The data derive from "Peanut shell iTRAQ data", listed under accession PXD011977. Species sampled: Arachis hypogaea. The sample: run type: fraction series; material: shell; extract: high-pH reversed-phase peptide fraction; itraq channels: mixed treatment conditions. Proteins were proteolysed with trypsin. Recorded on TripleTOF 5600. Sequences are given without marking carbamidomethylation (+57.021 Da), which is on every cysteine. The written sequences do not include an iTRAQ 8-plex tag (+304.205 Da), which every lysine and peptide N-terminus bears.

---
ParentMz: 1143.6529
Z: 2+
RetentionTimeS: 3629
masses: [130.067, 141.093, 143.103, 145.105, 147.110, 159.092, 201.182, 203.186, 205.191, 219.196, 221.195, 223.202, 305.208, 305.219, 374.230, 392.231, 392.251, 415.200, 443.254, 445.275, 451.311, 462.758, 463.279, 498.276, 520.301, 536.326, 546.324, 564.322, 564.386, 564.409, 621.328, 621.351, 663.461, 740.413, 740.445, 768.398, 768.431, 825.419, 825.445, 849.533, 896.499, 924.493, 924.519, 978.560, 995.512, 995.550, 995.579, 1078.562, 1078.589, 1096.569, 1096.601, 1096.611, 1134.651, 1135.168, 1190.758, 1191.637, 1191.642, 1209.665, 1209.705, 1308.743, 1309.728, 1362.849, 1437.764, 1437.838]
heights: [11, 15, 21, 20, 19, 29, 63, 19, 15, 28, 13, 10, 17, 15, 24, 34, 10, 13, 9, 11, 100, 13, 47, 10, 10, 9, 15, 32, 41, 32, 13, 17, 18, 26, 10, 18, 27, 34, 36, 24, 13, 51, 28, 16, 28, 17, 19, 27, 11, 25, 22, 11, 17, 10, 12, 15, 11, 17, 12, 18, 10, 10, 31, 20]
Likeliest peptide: SATGFGVATLVEWVLK
ID confidence: near certain, 99%
PTMs: only the fixed ones; Elemental formula: C93[13C]14H172N24[15N]2O28; Intensity explained: 45%; Order not fixed by the main ion series: none
Marked peaks: imm W (159.092); b1+ (392.251); internal VEW (415.200); internal TLVE (443.254); b2-H2O+ (445.275); y1+ (451.311); b2+ (463.279); a3+ (536.326); b3-H2O+ (546.324); b3+ (564.322); y2+ (564.409); b4+ (621.351); y3+ (663.461); b5+ (768.431); b6+ (825.445); y4+ (849.533); b7+ (924.519); b8+ (995.550); b9-H2O+ (1078.589); b9+ (1096.601); prec-H2O++ (1134.651); prec-NH3++ (1135.168); y7+ (1190.758); b10+ (1209.665); b11+ (1308.743); y9+ (1362.849); b12+ (1437.764)